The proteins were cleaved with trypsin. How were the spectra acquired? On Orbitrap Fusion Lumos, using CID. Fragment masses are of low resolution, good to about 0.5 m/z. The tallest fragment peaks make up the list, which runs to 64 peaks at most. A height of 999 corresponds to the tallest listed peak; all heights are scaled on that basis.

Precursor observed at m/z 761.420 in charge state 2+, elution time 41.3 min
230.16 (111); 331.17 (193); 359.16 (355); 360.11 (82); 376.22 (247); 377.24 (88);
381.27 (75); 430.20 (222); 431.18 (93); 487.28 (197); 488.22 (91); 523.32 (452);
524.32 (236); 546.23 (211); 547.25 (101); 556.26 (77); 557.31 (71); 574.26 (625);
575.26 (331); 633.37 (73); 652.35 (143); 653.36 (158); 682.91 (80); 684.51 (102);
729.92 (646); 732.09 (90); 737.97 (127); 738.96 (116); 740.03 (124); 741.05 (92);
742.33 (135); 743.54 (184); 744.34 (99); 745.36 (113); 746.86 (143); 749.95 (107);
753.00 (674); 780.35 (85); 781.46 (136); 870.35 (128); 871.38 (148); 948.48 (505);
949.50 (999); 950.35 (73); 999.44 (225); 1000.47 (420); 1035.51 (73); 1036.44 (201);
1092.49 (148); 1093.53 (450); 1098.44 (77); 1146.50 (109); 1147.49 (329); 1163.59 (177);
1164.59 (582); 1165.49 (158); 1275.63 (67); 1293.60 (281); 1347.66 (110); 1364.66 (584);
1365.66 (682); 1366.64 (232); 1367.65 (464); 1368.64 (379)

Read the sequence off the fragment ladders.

The precursor sits at m/z 761.420 with charge 2+, so the neutral mass is 1520.825 Da.

y ladder, read from the C-terminal end, beginning with water plus a proton (19.018):
y1 376.22: +357.20 = K(+229.16)
y2 523.32: +147.10 = F
y3 652.35: +129.03 = E
y4 780.35: +128.00 = Q
y6 948.48: +168.13 = a gap, perhaps A + P
y7 1035.51: +87.03 = S
y8 1092.49: +56.98 = G
y9 1163.59: +71.10 = A
The gap from the last y ion to the whole peptide (MH+) is 358.24, which corresponds to E with the terminal +229.16

b ladder, read from the N-terminal end, beginning with a proton (1.007):
b1 359.16: +358.15 = E with the terminal +229.16
b2 430.20: +71.04 = A
b3 487.28: +57.08 = G
b4 574.26: +86.98 = S
b6 742.33: +168.07 = a gap, perhaps A + P
b7 870.35: +128.02 = Q
b8 999.44: +129.09 = E
b9 1146.50: +147.06 = F
MH+ - H2O - last b ion: 357.32 = K(+229.16)

So far the sequence reads (+229.16)-EAGS<gap 168.07>QEFK(+229.16), with masses in place of the unread parts.

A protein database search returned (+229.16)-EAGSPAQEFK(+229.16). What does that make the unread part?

PA weighs 168.090, for the gap of 168.07.
The whole peptide comes to 1520.824 Da, against 1520.825 measured.

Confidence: almost certain
Explained peaks:
ion	m/z
a1+	331.17
b1+	359.16
b1+ 13C	360.11
y1+	376.22
y1+ 13C	377.24
b2+	430.20
b3+	487.28
y2+	523.32
a4+	546.23
b4-H2O+	556.26
b4+	574.26
y3+	652.35
b5-H2O+	653.36
b6+	742.33
y4+	780.35
b7+	870.35
y6+	948.48
b8+	999.44
y7+	1035.51
y8+	1092.49
b9+	1146.50
y9+	1163.59